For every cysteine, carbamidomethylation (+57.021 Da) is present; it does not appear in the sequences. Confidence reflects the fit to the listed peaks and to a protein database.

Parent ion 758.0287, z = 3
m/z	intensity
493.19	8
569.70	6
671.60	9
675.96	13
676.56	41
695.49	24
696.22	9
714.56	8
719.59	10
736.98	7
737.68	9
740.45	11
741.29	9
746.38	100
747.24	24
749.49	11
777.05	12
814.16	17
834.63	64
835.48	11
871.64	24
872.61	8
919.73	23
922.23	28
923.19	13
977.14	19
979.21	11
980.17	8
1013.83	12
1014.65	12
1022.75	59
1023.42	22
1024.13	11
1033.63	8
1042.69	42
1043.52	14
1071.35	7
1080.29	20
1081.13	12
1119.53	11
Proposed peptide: IDSNTDDAVMNVEAAHSEILK
Confidence: 90%
Modifications: none; Mass error: -2.0 ppm; Share of listed intensity explained: 22%; Bond coverage: 7 of 20; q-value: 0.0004
Peak identities:
493.19	8	unassigned
569.70	6	unassigned
671.60	9	y12²⁺
675.96	13	unassigned
676.56	41	unassigned
695.49	24	unassigned
696.22	9	unassigned
714.56	8	unassigned
719.59	10	unassigned
736.98	7	unassigned
737.68	9	unassigned
740.45	11	unassigned
741.29	9	unassigned
746.38	100	unassigned
747.24	24	unassigned
749.49	11	unassigned
777.05	12	unassigned
814.16	17	y15²⁺
834.63	64	unassigned
835.48	11	unassigned
871.64	24	y16²⁺
872.61	8	unassigned
919.73	23	unassigned
922.23	28	y17²⁺
923.19	13	unassigned
977.14	19	unassigned
979.21	11	y18²⁺
980.17	8	unassigned
1013.83	12	unassigned
1014.65	12	unassigned
1022.75	59	y19²⁺
1023.42	22	unassigned
1024.13	11	unassigned
1033.63	8	unassigned
1042.69	42	unassigned
1043.52	14	unassigned
1071.35	7	unassigned
1080.29	20	y20²⁺
1081.13	12	unassigned
1119.53	11	unassigned

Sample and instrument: Sample species: Magallana gigas. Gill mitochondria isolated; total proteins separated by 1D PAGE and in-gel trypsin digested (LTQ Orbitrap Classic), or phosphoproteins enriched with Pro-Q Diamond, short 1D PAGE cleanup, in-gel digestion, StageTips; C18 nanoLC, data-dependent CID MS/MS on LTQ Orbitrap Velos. Sample conditions: material: gill mitochondria; extract: phosphoprotein-enriched mitochondrial proteins. Digestion of the proteins employed trypsin. Fragments were measured at unit resolution, so match them within 0.5 m/z.